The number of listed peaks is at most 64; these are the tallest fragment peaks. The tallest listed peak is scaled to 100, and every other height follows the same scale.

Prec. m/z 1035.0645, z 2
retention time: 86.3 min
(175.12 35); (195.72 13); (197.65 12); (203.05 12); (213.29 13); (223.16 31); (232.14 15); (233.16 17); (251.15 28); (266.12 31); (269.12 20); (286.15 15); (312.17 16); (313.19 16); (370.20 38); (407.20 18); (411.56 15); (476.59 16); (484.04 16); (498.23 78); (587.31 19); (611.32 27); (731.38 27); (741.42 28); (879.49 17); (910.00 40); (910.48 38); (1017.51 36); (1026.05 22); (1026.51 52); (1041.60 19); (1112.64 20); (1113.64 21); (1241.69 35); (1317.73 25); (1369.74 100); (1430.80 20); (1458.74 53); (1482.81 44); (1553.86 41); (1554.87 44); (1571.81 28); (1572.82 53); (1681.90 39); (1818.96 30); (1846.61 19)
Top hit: HIHQALQEAAVQLLGVEGR 0.99
Mods: none
Chemical formula: C90H149N29O27
Theoretical neutral mass: 2068.1178 Da
Bond coverage: 10 of 18
Source protein: Phenylalanine--tRNA ligase, mitochondrial (FARS2, O95363)
Position in protein: 432-450
Taxon: Homo sapiens
Measured neutral mass: 2068.114 Da
Order not shown by the fragments: H1-I2, A10-E17
Fragment matches:
175.12,y1
223.16,a2
232.14,y2
251.15,b2
266.12,int. HQ
370.20,b3-H2O
587.31,b5
910.00,y17++
910.48,b17-H2O++
1026.05,precursor-H2O++
1041.60,y10
1112.64,y11
1241.69,y12
1369.74,y13
1482.81,y14
1553.86,y15
1554.87,y15 M+1
1681.90,y16
1818.96,y17

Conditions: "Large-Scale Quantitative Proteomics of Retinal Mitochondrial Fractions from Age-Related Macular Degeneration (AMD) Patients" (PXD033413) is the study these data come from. The sample derives from Homo sapiens. Conditions of this sample: material: retinal pigment epithelium, organelle-enriched fraction; clinical group: no AMD (Minnesota Grading System stage 1). Proteolysis was carried out with trypsin. Spectrometer: Orbitrap Fusion Lumos.